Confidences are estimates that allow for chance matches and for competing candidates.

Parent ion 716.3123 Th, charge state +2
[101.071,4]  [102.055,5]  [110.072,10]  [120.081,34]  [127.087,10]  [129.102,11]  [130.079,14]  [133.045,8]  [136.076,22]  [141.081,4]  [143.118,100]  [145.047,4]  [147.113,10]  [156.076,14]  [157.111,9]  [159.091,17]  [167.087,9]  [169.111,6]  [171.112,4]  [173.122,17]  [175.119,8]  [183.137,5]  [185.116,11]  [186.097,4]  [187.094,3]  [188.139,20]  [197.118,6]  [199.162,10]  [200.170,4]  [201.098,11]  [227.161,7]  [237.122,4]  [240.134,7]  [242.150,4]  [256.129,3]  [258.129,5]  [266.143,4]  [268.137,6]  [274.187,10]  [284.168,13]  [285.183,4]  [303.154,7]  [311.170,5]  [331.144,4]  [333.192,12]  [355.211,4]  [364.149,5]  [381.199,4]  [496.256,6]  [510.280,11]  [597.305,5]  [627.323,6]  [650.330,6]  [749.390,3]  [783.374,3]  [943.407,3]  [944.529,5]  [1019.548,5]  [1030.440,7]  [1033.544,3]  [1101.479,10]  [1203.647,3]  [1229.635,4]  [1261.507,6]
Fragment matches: 147.113 y1 +K; 333.192 y2 +W; 496.256 y3 +Y; 597.305 y4 +T; 783.374 y5 +W; 943.407 y6 +C(cam); 1030.440 y7 +S; 1101.479 y8 +A; 1261.507 y9 +C(cam); 171.112 b1 +(cam)-L; 331.144 b2 +C(cam); 129.102 y1-18; 143.118 a1; 303.154 a2; 136.076 Imm-Y; 159.091 Imm-W
Peptide candidates:
1) (cam)-LC(cam)ASC(cam)WTYWK: more likely than not
Precursor neutral mass: 1430.610 Da

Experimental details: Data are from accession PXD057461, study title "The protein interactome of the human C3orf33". Derived from Homo sapiens. RIPA/IP buffer lysis, anti-Flag M2 magnetic bead pull-down, 3xFlag peptide elution, reduction, alkylation, trypsin digestion, C18 desalting; LC-MS/MS on Q Exactive. The sample: strain: U2OS; material: cells; genotype: stable expression of 3xFlag-tagged C3orf33; treatment: anti-Flag affinity purification; medium: DMEM high glucose with 10% FBS; extract: anti-Flag bead eluate (3xFlag peptide competition). Peptides were produced with trypsin as the protease. MS/MS acquired on Q Exactive.